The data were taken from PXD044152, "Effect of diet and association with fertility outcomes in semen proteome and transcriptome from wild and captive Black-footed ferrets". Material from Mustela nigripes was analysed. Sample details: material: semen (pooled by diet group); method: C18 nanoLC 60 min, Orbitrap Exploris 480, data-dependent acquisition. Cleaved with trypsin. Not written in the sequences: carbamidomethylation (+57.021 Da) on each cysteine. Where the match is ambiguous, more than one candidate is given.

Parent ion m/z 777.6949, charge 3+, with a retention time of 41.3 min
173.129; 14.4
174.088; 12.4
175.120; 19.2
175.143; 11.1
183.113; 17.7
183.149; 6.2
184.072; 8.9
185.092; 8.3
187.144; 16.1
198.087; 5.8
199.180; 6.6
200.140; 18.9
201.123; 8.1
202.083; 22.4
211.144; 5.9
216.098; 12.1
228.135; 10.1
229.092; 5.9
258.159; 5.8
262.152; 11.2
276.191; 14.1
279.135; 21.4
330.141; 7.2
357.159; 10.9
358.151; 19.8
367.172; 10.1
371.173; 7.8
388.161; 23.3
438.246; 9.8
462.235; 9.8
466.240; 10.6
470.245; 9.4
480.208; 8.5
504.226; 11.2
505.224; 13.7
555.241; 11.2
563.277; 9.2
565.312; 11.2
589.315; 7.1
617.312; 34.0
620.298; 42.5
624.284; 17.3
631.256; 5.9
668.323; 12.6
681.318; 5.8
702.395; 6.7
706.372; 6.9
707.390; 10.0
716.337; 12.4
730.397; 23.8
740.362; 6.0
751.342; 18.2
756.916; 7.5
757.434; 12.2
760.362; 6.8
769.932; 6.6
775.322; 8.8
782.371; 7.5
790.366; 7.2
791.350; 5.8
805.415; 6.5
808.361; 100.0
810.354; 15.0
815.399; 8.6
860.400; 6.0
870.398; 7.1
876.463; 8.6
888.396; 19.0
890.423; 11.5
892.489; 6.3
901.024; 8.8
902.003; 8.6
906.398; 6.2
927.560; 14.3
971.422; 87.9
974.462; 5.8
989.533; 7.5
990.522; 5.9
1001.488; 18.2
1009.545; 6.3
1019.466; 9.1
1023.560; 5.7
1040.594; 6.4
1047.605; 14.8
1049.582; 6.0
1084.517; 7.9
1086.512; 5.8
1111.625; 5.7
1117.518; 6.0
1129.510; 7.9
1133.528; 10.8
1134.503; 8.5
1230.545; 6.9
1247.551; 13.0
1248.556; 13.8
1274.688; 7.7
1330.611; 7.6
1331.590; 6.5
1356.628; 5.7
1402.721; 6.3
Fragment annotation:
ion	m/z
y1	175.120
a2	183.149
b2	211.144
int(PCV)	357.159
y7-H2O(2+)	367.172
b3	371.173
y4	462.235
b4	470.245
int(PCVF)	504.226
y5	563.277
a5	589.315
b5	617.312
y6	620.298
a6	702.395
b6	730.397
y7	751.342
y8	808.361
b7	890.423
y9	971.422
b8	1019.466
y10	1084.517
b9	1133.528
b10-NH3	1230.545
b10	1247.551
b10 13C	1248.556
Top hit: LPCVFICENNLYGMGTSAER
Confidence in the match: fairly confident, 90%
PTMs: only the fixed ones | Error: +5.8 ppm | Share of listed intensity explained: 40% | Bond coverage: 16 of 19 | Precursor neutral mass: 2330.063 Da